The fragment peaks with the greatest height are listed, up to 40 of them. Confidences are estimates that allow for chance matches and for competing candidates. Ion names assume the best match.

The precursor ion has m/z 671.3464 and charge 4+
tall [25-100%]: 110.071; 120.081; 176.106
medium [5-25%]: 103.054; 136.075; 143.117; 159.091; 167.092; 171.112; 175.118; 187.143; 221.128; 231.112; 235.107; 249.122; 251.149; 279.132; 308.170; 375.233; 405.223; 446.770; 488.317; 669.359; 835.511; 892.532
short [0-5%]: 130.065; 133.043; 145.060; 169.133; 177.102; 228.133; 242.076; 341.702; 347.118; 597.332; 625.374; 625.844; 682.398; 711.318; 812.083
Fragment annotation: 110.071 = imm H; 120.081 = imm F; 145.060 = internal-SG; 175.118 = y1; 221.128 = a2; 228.133 = internal-IN; 231.112 = b2-H2O; 235.107 = internal-FS; 249.122 = b2; 251.149 = internal-LH; 308.170 = internal-LH(cam); 341.702 = y5++; 347.118 = internal-SGSD; 375.233 = y3; 405.223 = internal-PLH(cam); 446.770 = y7++; 488.317 = y4; 597.332 = y10++; 625.844 = y11++; 669.359 = y12++; 682.398 = y5; 812.083 = y22+++; 892.532 = y7
What it could be:
1. FTINLHNTAADFSGSDVPLH(cam)ISIR - 0.40
Neutral mass: 2681.356 Da

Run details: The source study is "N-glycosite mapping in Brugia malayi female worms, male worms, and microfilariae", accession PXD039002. In terms of species, the sample is from Brugia malayi. Sample conditions: material: microfilariae; time: microfilariae; treatment: PNGase F deglycosylation in 18O water; extract: total tryptic peptides (no enrichment). Protease used: trypsin. How were the spectra acquired? On Q Exactive, using HCD.